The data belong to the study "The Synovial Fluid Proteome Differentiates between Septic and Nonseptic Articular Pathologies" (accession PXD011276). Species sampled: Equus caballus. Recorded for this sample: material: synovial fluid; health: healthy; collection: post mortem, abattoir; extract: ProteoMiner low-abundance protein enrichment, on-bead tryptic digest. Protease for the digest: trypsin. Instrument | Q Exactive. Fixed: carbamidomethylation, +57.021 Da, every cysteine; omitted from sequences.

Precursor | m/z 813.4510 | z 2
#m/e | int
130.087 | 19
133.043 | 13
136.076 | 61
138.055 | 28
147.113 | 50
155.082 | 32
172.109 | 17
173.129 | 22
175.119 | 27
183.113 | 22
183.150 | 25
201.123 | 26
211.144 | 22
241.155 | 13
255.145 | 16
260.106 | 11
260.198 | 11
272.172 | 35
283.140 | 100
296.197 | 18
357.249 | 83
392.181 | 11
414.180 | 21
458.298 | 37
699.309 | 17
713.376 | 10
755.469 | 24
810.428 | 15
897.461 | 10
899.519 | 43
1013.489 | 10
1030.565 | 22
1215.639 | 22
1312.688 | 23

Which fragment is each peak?
283.14 int(PGQ), 357.25 y3, 147.11 y1, 899.52 y9, 458.30 y4, 155.08 int(PG), 201.12 b2, 183.15 int(LP-28), 755.47 y7, 1312.69 y13, 1030.57 y10, 211.14 int(LP), 173.13 a2, 1215.64 y12, 183.11 b2-18, 414.18 int(PGQM), 130.09 y1-17, 296.20 b3-18, 260.11 int(QM), 260.20 y2

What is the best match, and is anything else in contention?
ISLPGQMSGPSITPLK [0.99]

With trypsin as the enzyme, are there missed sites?
Count: 0.

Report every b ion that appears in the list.
b2.

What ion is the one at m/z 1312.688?
The peak at m/z 1312.688 comes from y13, that is, the last 13 residues (PGQMSGPSITPLK), charge 1+.